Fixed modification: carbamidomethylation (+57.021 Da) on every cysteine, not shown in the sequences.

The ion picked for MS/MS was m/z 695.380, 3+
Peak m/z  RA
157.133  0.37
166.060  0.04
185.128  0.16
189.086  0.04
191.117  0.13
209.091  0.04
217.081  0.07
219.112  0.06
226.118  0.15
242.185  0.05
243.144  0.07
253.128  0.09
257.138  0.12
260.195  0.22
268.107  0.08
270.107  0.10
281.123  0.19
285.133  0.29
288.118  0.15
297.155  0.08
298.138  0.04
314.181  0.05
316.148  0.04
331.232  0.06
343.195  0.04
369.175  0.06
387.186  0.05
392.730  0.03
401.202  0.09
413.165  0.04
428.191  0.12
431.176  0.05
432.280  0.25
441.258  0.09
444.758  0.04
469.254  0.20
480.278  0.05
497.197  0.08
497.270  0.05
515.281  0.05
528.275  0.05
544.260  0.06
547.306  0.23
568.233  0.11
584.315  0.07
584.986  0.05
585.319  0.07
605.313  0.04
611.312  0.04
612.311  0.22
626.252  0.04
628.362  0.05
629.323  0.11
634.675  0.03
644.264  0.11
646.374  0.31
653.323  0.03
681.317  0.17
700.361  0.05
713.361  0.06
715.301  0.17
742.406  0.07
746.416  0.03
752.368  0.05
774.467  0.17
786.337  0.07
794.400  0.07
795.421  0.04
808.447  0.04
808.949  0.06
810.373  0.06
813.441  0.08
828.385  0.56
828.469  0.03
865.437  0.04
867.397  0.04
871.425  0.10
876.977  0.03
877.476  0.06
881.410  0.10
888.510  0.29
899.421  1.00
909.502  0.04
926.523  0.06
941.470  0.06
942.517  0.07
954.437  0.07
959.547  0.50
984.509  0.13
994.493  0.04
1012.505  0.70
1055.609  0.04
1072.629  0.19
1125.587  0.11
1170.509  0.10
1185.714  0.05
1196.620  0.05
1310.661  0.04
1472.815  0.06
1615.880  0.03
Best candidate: AIFHE(me)TDALIANKVDTALK [highly likely]
Chemical formula: C94H154N24O29; Calculated monoisotopic mass: 2083.1314 Da; Backbone bonds with an ion: 16 of 18; From protein: Triosephosphate isomerase (tpiA, A5FE44); Residues: 100-118; Measured neutral mass: 2083.118 Da
Fragment matches: 157.133 = a2, 185.128 = b2, 189.086 = TD-CO internal, 217.081 = TD internal, 242.185 = y2-H2O, 243.144 = NK internal, 253.128 = HE(me)-CO internal, 257.138 = FH-CO internal, 260.195 = y2, 270.107 = TDA-H2O internal, 281.123 = HE(me) internal, 285.133 = FH internal, 288.118 = TDA internal, 298.138 = VDT-H2O internal, 314.181 = b3-H2O, 316.148 = VDT internal, 331.232 = y3, 343.195 = KVD internal, 387.186 = VDTA internal, 401.202 = TDAL internal, 428.191 = FHE(me) internal, 431.176 = E(me)TDA internal, 432.280 = y4, 441.258 = a4, 444.758 = y8^2, 469.254 = b4, 480.278 = y9^2, 497.197 = HE(me)TD internal, 547.306 = y5, 584.315 = a5, 584.986 = y16^3, 585.319 = y16^3 M+1, 612.311 = b5, 628.362 = y6-H2O, 646.374 = y6, 713.361 = b6, 774.467 = y7, 808.447 = y15^2, 808.949 = y15^2 M+1, 810.373 = b7-H2O, 828.385 = b7, 871.425 = a8, 876.977 = y16^2, 877.476 = y16^2 M+1, 881.410 = b8-H2O, 888.510 = y8, 899.421 = b8, 942.517 = y9-NH3, 959.547 = y9, 984.509 = a9, 994.493 = b9-H2O, 1012.505 = b9, 1055.609 = y10-NH3, 1072.629 = y10, 1125.587 = b10, 1185.714 = y11, 1196.620 = b11, 1310.661 = b12, 1472.815 = y14, 1615.880 = y15

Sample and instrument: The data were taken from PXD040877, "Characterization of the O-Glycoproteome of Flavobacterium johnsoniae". The biological source of the sample is Flavobacterium johnsoniae UW101. Conditions of this sample: strain: UW101; material: soluble fraction; extract: SDS-PAGE gel bands, trypsin digest. Protein cleavage by trypsin. Instrument for these spectra: Orbitrap Fusion Lumos.